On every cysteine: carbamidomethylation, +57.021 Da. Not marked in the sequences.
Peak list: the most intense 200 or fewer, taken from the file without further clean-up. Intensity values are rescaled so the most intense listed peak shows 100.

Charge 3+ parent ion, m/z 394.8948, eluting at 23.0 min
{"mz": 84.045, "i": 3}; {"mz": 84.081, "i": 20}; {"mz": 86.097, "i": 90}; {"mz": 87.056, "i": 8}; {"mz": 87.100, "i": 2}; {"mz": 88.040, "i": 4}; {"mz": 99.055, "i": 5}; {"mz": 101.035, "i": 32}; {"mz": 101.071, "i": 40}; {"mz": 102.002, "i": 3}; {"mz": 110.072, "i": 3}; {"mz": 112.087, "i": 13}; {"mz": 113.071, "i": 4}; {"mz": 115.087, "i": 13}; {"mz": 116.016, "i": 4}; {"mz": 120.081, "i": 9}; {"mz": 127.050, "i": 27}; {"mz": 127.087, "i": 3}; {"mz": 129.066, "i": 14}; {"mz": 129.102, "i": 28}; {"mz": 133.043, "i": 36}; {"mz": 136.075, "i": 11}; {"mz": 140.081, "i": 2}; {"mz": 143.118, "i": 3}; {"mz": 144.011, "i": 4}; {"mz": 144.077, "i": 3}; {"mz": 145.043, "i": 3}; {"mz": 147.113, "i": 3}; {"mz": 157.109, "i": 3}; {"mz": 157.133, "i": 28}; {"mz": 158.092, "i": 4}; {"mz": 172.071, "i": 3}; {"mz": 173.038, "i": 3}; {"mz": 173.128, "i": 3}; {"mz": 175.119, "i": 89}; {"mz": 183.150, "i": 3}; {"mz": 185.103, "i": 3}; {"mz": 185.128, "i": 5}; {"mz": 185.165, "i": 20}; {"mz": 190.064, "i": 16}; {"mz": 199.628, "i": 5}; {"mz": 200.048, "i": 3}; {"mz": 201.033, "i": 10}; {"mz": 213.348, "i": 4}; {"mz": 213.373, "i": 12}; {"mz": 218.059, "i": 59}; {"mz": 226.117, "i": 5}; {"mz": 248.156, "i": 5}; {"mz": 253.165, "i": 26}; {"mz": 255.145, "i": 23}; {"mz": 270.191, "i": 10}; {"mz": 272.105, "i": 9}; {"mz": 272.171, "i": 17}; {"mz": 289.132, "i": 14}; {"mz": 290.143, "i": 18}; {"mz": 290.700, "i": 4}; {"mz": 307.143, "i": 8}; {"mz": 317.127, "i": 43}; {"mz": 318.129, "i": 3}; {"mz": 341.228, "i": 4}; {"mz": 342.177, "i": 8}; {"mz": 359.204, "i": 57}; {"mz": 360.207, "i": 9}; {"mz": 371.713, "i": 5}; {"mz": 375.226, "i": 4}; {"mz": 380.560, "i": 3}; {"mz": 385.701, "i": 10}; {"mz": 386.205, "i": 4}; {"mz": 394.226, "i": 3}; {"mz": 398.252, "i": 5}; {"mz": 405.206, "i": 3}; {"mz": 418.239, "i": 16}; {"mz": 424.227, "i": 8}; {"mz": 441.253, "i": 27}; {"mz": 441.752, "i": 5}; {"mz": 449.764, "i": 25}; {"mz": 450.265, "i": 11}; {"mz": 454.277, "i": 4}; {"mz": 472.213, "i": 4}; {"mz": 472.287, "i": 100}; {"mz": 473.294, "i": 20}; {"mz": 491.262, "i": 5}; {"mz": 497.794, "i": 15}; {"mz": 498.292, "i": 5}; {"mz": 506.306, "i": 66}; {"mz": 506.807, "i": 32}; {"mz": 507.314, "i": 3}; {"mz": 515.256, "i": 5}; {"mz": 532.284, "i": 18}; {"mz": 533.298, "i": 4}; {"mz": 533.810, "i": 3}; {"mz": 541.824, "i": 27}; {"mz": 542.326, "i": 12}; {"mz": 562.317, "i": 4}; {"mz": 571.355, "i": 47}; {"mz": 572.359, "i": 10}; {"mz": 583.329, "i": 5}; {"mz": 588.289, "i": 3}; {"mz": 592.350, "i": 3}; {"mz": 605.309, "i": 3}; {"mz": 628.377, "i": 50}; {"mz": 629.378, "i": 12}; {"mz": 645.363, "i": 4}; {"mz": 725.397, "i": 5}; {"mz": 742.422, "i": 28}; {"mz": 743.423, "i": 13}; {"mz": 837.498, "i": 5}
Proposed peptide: (+43.01)-GAIRPLNKDR
Conf.: 85%
Modified residues: carbamylation on the N-terminus; Precursor error: -0.3 ppm; Explained intensity: 39%; Backbone bonds with an ion: 9 of 9; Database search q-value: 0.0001; Source protein: 60S ribosomal protein L32 (DPMN_000925, A0A9D4MJ77); Protein's organism: Dreissena polymorpha; Observed mass: 1181.663 Da
Fragment assignments: [(86.10, "imm. L/I"), (175.12, "y1+"), (506.31, "y8++"), (506.81, "y8++ isotope"), (101.04, "b1+"), (742.42, "y6+"), (541.82, "y9++"), (441.25, "b4+"), (449.76, "y7++"), (84.08, "imm. K-NH3"), (290.14, "y2+"), (532.28, "y4+"), (418.24, "y3+"), (497.79, "y8-NH3++"), (112.09, "imm. R-NH3"), (743.42, "y6+ isotope"), (542.33, "y9++ isotope"), (450.27, "y7++ isotope"), (424.23, "b4-NH3+"), (87.06, "imm. N"), (725.40, "y6-NH3+"), (371.71, "y6++"), (515.26, "y4-NH3+"), (498.29, "y8-NH3++ isotope"), (341.23, "internal AIR"), (88.04, "imm. D"), (158.09, "y1-NH3+"), (645.36, "y5+"), (157.11, "y1-H2O+"), (144.08, "a2+"), (172.07, "b2+"), (87.10, "imm. L/I isotope")]

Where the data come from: The biological source of the sample is Dreissena polymorpha. Digestion of the proteins employed trypsin. Spectra from Q Exactive HF.